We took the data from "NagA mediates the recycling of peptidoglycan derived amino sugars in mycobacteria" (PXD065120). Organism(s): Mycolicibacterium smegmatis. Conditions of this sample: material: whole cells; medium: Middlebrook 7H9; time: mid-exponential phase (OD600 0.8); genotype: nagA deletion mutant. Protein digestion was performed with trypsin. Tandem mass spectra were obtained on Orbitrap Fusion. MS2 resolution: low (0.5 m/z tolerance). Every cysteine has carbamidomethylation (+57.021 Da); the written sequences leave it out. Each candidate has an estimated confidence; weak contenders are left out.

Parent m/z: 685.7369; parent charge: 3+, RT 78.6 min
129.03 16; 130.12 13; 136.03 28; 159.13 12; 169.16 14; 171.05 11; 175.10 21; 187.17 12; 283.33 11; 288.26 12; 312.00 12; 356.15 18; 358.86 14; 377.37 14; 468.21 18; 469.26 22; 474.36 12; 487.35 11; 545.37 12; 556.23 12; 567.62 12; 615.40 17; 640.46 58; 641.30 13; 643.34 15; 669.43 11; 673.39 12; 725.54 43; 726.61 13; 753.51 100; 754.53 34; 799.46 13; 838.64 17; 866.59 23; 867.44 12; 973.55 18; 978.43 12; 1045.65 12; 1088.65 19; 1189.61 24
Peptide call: RILVTGIITDSSIAFHIAK (confident, 99%)
Mods: none; Monoisotopic mass: 2054.1888 Da; Intensity explained: 60%; Bonds covered: 8 of 18; Organism: Mycolicibacterium smegmatis
Ions assigned: a1 or y1-H2O (129.03); b7²⁺ (377.37); y4 (468.21); y9²⁺ (487.35); y5 (615.40); b6 (640.46); b6 iso1 (641.30); y6-NH3 (669.43); a7 (725.54); b7 (753.51); b7 iso1 (754.53); y7 (799.46); a8 (838.64); b8 (866.59); b8 iso1 (867.44); y9 (973.55); y10 (1088.65); y11 (1189.61)